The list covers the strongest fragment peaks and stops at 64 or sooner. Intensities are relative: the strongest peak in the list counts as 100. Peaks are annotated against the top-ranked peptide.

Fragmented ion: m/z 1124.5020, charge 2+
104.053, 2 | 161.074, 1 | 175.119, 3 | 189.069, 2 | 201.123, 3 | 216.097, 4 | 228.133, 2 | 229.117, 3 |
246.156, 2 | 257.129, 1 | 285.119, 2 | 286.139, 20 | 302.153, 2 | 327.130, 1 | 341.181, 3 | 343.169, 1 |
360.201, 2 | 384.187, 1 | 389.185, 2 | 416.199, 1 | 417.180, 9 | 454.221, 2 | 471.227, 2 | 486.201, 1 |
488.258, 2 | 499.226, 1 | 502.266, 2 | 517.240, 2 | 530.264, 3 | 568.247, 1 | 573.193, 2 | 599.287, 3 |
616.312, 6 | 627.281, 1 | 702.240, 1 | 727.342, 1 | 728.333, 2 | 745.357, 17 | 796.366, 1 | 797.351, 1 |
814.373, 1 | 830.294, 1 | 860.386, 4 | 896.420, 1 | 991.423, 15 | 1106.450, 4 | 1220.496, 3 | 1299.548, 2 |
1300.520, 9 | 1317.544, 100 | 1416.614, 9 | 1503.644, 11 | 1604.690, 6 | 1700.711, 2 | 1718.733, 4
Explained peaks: y1 +R (175.12), y2 +A (246.16), y3 +N (360.20), y4 +Q (488.26), y5 +Q (616.31), y7 +DE (860.39), y8 +M (991.42), y9 +D (1106.45), y10 +N (1220.50), y11 +P (1317.54), y12 +V (1416.61), y14 +TS (1604.69), y15 +N (1718.73), b2 +DI (229.12), b3 +G (286.14), b4 +M (417.18), b5 +L (530.26), b7 +NT (745.36), b14 (1503.64), y3-NH3 (343.17), y4-NH3 (471.23), y5-NH3 (599.29), y11-H2O (1299.55), y11-NH3 (1300.52), y15-H2O (1700.71), b6-NH3 (627.28), b7-H2O (727.34), b7-NH3 (728.33), b8-H2O (814.37), a2 (201.12), a4 (389.19), a5 (502.27), int(GM-CO) (161.07), int(GM) (189.07), int(NT) (216.10), int(LN) (228.13), int(IGM) (302.15), int(PND) (327.13), int(GMLN) (416.20), int(PNDMD) (573.19), int(PNDMDE) (702.24), immonium M (104.05)
Best candidate: DIGMLNTSVPNDMDEQQNAR, 0.99
Mods: none
Share of listed intensity explained: 93%
Bond coverage: 18 of 19
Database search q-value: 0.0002
Observed mass: 2246.989 Da

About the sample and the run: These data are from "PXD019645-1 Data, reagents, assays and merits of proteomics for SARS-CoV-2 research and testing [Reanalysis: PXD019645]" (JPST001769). Cell line proteomes, likely fractionated for deep coverage and in part stable isotope labelled; LC-MS/MS on Orbitrap Fusion Lumos; reprocessed with MaxQuant. Enzyme: trypsin. Note that the instrument was Orbitrap Fusion Lumos.